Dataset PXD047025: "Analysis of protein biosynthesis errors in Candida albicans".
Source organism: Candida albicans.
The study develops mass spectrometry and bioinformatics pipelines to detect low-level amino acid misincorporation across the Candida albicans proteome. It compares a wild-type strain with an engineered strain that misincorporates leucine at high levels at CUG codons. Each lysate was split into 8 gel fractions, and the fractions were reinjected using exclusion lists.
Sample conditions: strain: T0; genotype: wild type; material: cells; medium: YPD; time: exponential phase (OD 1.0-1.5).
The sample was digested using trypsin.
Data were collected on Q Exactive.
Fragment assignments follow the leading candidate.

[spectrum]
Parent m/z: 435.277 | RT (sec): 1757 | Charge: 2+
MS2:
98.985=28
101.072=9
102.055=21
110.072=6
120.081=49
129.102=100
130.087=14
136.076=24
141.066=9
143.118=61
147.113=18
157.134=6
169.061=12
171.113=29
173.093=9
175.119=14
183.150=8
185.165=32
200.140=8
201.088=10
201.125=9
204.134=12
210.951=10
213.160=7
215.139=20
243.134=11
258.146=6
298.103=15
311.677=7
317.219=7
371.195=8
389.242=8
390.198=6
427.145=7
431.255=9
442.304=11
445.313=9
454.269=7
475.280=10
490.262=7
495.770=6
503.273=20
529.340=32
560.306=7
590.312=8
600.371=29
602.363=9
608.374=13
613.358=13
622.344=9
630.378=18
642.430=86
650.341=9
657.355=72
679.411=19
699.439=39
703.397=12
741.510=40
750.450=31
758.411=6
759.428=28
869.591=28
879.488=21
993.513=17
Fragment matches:
* 147.11 = y1
* 442.30 = y4
* 529.34 = y5
* 600.37 = y6
* 699.44 = y7
* 171.11 = b2
* 129.10 = y1-H2O
* 130.09 = y1-NH3
* 143.12 = a2
Candidate sequences:
* GIVASPVVK - near certain, 99%
Modifications: none
Matched intensity: 27%
Bond coverage: 5 of 8
Protein: Small ribosomal subunit protein uS5 (RPS21, Q5A900)
Organism: Candida albicans
Precursor neutral mass: 868.539 Da
Probable second peptide in the scan: ARQFFVGGNFKANGTK/4 at m/z 436.24, with y5 490.26, b4 503.27, b5 650.34, y10 993.51